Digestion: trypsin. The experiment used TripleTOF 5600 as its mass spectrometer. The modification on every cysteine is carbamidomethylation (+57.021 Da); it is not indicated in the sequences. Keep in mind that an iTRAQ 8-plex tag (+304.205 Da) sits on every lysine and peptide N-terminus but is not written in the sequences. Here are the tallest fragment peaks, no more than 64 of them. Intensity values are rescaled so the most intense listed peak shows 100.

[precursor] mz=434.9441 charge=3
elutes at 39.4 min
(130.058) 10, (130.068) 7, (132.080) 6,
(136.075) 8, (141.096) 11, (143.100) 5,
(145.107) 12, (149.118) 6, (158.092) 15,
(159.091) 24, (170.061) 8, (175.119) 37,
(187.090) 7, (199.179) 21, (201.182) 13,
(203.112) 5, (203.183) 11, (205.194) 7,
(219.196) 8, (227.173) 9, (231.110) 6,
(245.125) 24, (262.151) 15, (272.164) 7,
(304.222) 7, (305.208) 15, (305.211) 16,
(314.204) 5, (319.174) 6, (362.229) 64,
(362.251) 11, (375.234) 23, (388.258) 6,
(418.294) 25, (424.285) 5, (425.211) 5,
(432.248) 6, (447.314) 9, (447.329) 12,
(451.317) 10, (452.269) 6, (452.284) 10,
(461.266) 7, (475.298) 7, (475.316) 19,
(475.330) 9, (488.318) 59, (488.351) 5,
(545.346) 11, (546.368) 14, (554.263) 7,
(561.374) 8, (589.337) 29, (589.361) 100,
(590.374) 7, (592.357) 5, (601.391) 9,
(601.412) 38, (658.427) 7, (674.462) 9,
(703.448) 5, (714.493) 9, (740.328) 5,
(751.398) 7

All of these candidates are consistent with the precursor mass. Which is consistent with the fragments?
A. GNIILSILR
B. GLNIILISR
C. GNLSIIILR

B, that is, GLNIILISR. Matching b and y ions: 6 for A, 9 for B and 4 for C.

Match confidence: 90%
Fragment ions:
- 158.092: y1-NH3
- 175.119: y1
- 245.125: y2-NH3
- 262.151: y2
- 305.211: whole tag
- 362.229: b1
- 375.234: y3
- 447.329: a2
- 475.316: b2
- 488.318: y4
- 561.374: a3
- 589.361: b3
- 601.412: y5
- 714.493: y6